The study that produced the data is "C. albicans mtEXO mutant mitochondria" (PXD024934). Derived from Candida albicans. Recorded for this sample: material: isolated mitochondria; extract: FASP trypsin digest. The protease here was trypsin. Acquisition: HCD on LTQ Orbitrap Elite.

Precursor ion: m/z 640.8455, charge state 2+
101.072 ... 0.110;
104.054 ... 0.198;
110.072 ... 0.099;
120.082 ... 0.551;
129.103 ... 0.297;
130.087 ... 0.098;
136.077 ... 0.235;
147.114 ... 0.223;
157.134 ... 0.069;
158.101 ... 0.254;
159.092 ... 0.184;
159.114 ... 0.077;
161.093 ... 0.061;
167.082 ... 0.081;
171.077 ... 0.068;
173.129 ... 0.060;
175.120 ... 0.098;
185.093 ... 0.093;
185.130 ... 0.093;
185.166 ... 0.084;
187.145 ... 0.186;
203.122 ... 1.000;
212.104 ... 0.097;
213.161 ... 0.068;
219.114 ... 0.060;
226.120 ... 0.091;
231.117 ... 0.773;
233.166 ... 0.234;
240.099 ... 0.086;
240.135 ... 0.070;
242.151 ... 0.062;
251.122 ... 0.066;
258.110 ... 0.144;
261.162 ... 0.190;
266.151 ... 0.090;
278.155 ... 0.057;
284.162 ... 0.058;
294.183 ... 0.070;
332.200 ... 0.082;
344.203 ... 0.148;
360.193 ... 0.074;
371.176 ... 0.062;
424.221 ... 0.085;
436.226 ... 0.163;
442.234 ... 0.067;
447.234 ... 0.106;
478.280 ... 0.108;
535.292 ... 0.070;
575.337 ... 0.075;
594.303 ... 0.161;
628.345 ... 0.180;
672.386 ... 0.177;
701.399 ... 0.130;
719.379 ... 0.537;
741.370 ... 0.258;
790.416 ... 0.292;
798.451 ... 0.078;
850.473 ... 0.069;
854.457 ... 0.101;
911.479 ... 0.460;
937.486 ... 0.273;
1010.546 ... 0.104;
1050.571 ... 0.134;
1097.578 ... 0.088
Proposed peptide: MVIFAPSVSAMK
Chance of being right: 99%
Monoisotopic mass: 1279.6669 Da
Bond coverage: 8 of 11
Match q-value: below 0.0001
Taxon: Candida albicans
Neutral mass: 1279.676 Da
Order taken from the database: M1-V2, P6-S7, S9-A10
What each peak is:
y1: 147.114
y2: 278.155
y4: 436.226
y5: 535.292
y7: 719.379
y7++: 360.193
y8: 790.416
y9: 937.486
y10: 1050.571
b2: 231.117
b3: 344.203
y1-H2O: 129.103
y1-NH3: 130.087
a2: 203.122
int PS-H2O: 167.082
int PS: 185.093
int VI-CO: 185.166
int VI: 213.161
int FA: 219.114
int IF-CO: 233.166
int IF: 261.162
int PSV-H2O: 266.151
int PSV: 284.162
int IFA: 332.200
int PSVSA: 442.234
imm M: 104.054
imm F: 120.082